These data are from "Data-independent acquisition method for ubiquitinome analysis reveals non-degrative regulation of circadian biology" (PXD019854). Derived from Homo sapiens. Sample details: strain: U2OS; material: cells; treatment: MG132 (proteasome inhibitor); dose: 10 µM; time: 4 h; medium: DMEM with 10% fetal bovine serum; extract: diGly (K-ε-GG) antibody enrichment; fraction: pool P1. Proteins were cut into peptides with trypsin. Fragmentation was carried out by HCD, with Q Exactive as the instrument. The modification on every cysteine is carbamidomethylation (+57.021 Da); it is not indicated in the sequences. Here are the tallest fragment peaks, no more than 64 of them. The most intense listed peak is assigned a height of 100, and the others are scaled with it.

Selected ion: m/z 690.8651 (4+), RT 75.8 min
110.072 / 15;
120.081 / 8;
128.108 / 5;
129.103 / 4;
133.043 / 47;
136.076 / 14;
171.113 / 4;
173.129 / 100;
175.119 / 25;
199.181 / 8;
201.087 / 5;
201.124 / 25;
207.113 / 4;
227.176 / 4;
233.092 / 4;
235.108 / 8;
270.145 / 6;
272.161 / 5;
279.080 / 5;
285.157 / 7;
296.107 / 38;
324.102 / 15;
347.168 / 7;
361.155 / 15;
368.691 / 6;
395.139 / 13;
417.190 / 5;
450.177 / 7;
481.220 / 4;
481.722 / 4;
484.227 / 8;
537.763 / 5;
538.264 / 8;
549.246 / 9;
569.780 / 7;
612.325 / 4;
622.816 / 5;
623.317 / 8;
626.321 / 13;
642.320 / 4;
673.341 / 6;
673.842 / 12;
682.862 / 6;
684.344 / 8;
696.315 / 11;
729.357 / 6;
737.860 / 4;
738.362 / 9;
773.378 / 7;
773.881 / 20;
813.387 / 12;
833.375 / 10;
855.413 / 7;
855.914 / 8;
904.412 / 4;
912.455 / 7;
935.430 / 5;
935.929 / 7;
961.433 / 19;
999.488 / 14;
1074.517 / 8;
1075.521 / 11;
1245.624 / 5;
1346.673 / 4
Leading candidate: K(gg)AVADHLSSDLILGNISVESLHGDR, 99%
Mods: a diglycine remnant of ubiquitin on K1
Error: +4.0 ppm
Cleavages seen: 12 of 24
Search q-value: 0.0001
Protein match: Probable ATP-dependent RNA helicase DDX43 (DDX43, Q9NXZ2)
Protein positions: 497-521
Species: Homo sapiens
Residues the ladder does not order: K1-H6, L7-D10, G14-I16, S20-L21, G23-D24
Annotated peaks:
110.072 → imm. H
175.119 → y1
347.168 → y3
368.691 → b6^2
484.227 → y4
569.780 → b10^2
626.321 → b11^2
642.320 → y12^2
682.862 → b12^2
684.344 → y6
813.387 → y7
912.455 → y8
999.488 → y9